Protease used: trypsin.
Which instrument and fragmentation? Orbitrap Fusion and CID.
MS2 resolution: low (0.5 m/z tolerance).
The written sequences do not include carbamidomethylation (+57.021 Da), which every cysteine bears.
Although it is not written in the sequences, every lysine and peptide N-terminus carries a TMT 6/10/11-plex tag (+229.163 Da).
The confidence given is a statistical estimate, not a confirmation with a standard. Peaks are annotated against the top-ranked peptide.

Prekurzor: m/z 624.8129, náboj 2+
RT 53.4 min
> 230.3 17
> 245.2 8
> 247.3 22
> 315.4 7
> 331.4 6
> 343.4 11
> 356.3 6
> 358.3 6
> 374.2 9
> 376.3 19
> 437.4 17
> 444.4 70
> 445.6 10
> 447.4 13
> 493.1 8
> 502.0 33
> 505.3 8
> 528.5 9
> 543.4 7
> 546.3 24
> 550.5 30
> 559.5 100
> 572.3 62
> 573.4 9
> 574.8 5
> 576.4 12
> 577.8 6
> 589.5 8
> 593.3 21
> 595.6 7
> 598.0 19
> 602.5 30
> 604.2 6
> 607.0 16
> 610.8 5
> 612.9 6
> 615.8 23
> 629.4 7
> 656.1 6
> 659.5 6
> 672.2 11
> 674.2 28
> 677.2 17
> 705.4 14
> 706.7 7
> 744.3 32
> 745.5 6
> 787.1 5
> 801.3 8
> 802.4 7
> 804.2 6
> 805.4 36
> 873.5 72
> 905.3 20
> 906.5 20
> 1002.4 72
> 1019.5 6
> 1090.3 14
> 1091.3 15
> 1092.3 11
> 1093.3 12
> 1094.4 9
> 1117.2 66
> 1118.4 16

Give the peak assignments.
* 1002.4 = b7+
* 873.5 = b6+
* 444.4 = b2+
* 572.3 = b3+
* 805.4 = y7+
* 744.3 = b5+
* 615.8 = precursor-H2O++
* 247.3 = y2+
* 376.3 = y3+
* 677.2 = y6+
* 445.6 = b2+ M+1
* 573.4 = b3+ M+1
* 505.3 = y4+
* 629.4 = b4+
* 331.4 = b1+
* 659.5 = y6-H2O+
* 745.5 = b5+ M+1
* 358.3 = y3-H2O+

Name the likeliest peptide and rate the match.
1) TIQGDEEDL [99%]

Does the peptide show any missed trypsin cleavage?
None present.

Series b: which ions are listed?
b1, b2, b3, b4, b5, b6 and b7.

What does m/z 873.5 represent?
The ion observed at m/z 873.5 is b6+. It represents the first 6 residues (TIQGDE), charge 1+.